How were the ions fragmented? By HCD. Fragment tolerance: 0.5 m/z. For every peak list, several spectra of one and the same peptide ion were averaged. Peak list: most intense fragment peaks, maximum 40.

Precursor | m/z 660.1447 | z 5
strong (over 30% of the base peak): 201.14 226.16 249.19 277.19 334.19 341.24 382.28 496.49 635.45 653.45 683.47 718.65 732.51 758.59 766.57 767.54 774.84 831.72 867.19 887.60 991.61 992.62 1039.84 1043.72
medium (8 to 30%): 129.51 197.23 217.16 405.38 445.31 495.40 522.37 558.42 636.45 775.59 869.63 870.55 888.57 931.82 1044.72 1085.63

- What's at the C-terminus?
  K, lysine.

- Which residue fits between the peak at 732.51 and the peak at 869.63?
  gap=137.12; residue=histidine (H); residue mass=137.06

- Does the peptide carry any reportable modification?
  None to report.

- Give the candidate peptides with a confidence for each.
  MIHISALPQDISEEAILNHVSEHGTVLNTK [0.99]

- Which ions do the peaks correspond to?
  217.16 (a2), 382.28 (b3), 495.40 (b4), 496.49 (b9(2+)), 635.45 (b6-H2O), 636.45 (b6-H2O 13C), 653.45 (b6), 718.65 (b13(2+) or y13(2+)), 732.51 (y7), 766.57 (b7), 767.54 (b7 13C), 831.72 (y15(2+)), 867.19 (y16(2+)), 869.63 (y8), 931.82 (y17(2+) or b17(2+)), 991.61 (b9), 1039.84 (y19(2+)), 1085.63 (y10)

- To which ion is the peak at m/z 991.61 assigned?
  The identity of the m/z 991.61 peak is b9: the first 9 residues (MIHISALPQ), charge 1+.

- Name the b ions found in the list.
  b3, b4, b6, b7 and b9.

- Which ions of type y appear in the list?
  y7, y8, y10, y15, y16 and y19.